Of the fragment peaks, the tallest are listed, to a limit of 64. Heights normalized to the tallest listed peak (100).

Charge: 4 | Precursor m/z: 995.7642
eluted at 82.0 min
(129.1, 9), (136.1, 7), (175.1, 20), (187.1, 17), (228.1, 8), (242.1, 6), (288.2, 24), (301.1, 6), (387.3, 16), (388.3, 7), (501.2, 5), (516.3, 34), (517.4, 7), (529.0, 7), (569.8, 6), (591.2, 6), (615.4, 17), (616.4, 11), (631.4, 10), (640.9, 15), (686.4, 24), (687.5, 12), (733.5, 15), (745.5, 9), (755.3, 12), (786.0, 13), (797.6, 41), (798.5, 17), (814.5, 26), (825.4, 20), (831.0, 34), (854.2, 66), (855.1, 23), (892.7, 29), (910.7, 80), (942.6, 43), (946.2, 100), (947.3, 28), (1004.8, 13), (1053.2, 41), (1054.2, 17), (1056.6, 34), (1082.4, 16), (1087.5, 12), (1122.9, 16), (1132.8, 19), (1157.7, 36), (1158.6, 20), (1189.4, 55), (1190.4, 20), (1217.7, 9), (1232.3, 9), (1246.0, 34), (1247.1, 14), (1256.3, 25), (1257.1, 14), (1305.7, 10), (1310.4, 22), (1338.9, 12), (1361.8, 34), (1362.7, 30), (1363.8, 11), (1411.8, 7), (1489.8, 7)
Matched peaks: y2+ +LR 288.2 | y3+ +V 387.3 | y4+ +E 516.3 | y5+ +V 615.4 | y6+ +A 686.4 | y7+ +Q 814.5 | y8+ +Q 942.6 | y9+ +N 1056.6 | y9++ 529.0 | y10+ +T 1157.7 | y12+ +GF 1361.8 | y13+ +Q 1489.8 | y13++ 745.5 | b14++ 733.5 | b15++ +Q 797.6 | b16++ +I 854.2 | b17++ +I 910.7 | b18++ +A 946.2 | b18+++ 631.4 | b20++ +VD 1053.2 | b23++ +GTN 1189.4 | b24++ +L 1246.0 | b24+++ 831.0 | b26+++ +QG 892.7 | b27++ +F 1411.8 | b3-H2O+ 228.1 | y1+ or b2+ 175.1 | a8+ or b22+++ 755.3 | y4+ iso1 517.4 | y6+ iso1 687.5 | y10+ iso1 1158.6 | y12+ iso1 1362.7
Hits:
1) SSAVEHDGRIQIGDQIIAVDGTNLQGFTNQQAVEVLR selected as M+1 (confidence 75%)
2) SSAVEHDGRIQ[Deamidated]IGDQIIAVDGTNLQGFTNQQAVEVLR (confidence 5%)

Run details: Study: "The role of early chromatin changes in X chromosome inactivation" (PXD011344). Derived from Mus musculus. Sample details: strain: TX1072 female embryonic stem cell line or derived clone; material: embryonic stem cell nuclear extract; extract: anti-FLAG immunoprecipitation, on-bead digest. Cleavage enzyme: trypsin. The fragmentation method was HCD, and the measurements were made on Orbitrap Fusion. Fragment masses are of low resolution, good to about 0.5 m/z.